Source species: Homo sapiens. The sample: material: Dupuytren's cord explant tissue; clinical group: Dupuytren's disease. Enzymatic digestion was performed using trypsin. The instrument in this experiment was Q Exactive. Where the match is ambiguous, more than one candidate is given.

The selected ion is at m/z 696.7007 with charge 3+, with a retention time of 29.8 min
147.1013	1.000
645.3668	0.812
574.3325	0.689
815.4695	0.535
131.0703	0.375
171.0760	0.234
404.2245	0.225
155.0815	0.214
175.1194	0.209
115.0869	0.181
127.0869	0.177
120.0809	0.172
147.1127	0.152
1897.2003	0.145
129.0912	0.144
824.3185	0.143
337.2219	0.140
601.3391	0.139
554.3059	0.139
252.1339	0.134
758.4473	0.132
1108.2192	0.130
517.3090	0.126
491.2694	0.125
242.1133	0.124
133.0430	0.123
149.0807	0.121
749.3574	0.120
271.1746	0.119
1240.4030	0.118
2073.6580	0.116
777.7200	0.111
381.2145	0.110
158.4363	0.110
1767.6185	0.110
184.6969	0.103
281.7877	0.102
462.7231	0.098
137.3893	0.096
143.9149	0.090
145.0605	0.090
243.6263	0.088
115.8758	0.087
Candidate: GSPGAQGPP[+15.9949]GAP[+15.9949]GPLGIAGITGAR (doubtful, 15%); GSP[+15.9949]GAQGPP[+15.9949]GAPGPLGIAGITGAR (doubtful, 10%); GSP[+15.9949]GAQGPPGAP[+15.9949]GPLGIAGITGAR (doubtful, 5%); something unlisted (leaning, 70%)
Neutral mass: 2087.080 Da
Ion assignments, taking the likeliest candidate: 175.1194 y1, 404.2245 y4, 517.3090 y5, 574.3325 y6, 645.3668 y7, 758.4473 y8, 815.4695 y9, 145.0605 b2, 242.1133 b3, 381.2145 internal P[+15.9949]GPL